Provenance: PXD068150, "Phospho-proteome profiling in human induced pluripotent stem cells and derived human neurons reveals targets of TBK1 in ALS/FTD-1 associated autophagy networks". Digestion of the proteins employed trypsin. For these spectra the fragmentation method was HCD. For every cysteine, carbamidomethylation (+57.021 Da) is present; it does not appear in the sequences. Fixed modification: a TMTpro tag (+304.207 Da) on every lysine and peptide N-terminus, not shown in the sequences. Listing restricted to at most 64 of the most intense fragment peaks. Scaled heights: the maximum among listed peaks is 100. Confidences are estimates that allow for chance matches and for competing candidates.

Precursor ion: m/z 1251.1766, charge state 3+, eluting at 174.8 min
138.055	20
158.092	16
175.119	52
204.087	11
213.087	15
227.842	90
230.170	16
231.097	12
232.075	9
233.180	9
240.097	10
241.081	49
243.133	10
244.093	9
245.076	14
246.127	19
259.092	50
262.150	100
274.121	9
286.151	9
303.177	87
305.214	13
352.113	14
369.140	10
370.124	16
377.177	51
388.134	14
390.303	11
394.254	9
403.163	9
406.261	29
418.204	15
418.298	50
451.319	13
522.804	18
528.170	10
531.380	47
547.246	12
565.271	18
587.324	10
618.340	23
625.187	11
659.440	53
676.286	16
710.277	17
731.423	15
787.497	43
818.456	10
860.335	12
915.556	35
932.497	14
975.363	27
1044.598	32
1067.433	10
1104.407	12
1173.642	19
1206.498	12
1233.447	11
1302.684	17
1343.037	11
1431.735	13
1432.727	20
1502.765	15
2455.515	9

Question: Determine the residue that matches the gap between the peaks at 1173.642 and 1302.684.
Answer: Observed 129.042, residue mass 129.043, matched to glutamate (E).

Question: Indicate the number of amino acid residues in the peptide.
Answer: 27 residues in total.

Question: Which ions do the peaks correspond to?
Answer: 175.119 (y1 +R) | 303.177 (y2 +Q) | 418.204 (y3 +D) | 547.246 (y4 +E) | 676.286 (y5 +E) | 418.298 (b1 +L) | 531.380 (b2 +L) | 659.440 (b3 +Q) | 787.497 (b4 +Q) | 915.556 (b5 +Q) | 1044.598 (b6 +E) | 1173.642 (b7 +E) | 1302.684 (b8 +E) | 1431.735 (b9 +E) | 1502.765 (b10 +A) | 158.092 (y1-NH3) | 286.151 (y2-NH3) | 860.335 (y7-H3PO4) | 975.363 (y8-H3PO4) | 528.170 (y8-H2O^2) | 1104.407 (y9-H3PO4) | 1233.447 (y10-H3PO4) | 390.303 (a1) | 231.097 (int EE-CO) | 232.075 (int AC) | 241.081 (int EE-H2O) | 243.133 (int LE) | 244.093 (int DQ) | 245.076 (int ED) | 246.127 (int CL-CO) | 259.092 (int EE) | 274.121 (int CL) | 370.124 (int EEE-H2O) | 388.134 (int EEE) | 403.163 (int CLE) | 305.214 (tag ion) | 1432.727 (b9 isotope)

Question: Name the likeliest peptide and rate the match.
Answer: LLQQQEEEEACLEEEEEEEDS[+79.9663]DEEDQR
ID confidence: high, 99%
Not ruled out: none

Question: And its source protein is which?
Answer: Coiled-coil domain-containing protein 97 (CCDC97, Q96F63), residues 237 to 263.

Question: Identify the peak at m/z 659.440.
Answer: That peak, m/z 659.440, is b3: the first 3 residues (LLQ), charge 1+.